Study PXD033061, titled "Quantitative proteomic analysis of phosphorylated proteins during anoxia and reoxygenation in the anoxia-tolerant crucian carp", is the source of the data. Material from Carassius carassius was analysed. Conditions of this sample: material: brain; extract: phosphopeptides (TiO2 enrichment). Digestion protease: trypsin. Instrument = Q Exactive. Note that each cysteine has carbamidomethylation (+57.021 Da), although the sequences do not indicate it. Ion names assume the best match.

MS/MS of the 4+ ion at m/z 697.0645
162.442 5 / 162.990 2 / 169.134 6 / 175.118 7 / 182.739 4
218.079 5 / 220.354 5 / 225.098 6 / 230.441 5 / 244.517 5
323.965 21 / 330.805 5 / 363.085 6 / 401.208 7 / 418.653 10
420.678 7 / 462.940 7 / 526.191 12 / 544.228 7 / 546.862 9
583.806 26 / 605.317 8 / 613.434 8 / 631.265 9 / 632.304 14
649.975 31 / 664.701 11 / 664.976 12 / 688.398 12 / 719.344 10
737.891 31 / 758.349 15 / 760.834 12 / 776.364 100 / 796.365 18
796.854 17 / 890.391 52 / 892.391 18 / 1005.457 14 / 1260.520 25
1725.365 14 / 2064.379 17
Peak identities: 175.118 = y1; 225.098 = b2; 526.191 = b5; 632.304 = y6; 719.344 = y7; 758.349 = y8-H2O; 760.834 = b14++; 776.364 = y8; 796.365 = b15++; 890.391 = b17++; 1005.457 = b19++; 1260.520 = b12
Likeliest peptide: SHDADPEVSHNAIFAMGMVGSGTNNAR
Assignment confidence: high, 90%
Other contenders: n/a
PTMs: none
Monoisotopic mass: 2784.2344 Da
Mass error: -2.0 ppm
Explained intensity: 46%
Cleavages seen: 10 of 26
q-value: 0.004
Source protein: 26S proteasome non-ATPase regulatory subunit 2 (LOC113114687, A0A6P6QYB4)
Position in protein: 704-730
Measured neutral mass: 2784.229 Da